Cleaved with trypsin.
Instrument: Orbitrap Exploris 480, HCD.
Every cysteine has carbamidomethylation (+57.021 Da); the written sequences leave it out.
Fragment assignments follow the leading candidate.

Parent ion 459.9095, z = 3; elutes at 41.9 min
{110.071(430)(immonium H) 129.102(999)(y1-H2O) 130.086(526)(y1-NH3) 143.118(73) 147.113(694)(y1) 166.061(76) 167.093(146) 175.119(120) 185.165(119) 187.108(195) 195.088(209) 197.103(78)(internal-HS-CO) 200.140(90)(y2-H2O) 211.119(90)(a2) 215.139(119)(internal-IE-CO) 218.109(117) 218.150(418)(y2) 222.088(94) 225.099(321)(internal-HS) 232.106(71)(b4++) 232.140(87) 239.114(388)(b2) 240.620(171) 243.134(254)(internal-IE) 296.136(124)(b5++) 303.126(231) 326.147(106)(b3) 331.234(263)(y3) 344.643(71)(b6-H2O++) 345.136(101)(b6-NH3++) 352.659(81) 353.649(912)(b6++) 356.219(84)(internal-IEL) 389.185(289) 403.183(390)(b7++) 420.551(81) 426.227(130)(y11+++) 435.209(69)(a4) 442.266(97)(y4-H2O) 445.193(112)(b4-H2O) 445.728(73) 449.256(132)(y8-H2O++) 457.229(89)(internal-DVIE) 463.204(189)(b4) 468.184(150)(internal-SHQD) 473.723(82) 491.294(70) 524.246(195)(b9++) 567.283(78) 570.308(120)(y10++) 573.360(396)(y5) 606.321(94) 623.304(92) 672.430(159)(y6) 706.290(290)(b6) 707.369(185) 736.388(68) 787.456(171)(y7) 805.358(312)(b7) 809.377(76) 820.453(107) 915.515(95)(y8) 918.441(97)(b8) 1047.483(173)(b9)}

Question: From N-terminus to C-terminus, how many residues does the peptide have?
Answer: It contains 12 residues.

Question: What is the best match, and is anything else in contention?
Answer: {"THSHQDVIELAK": "very strong, 99%"}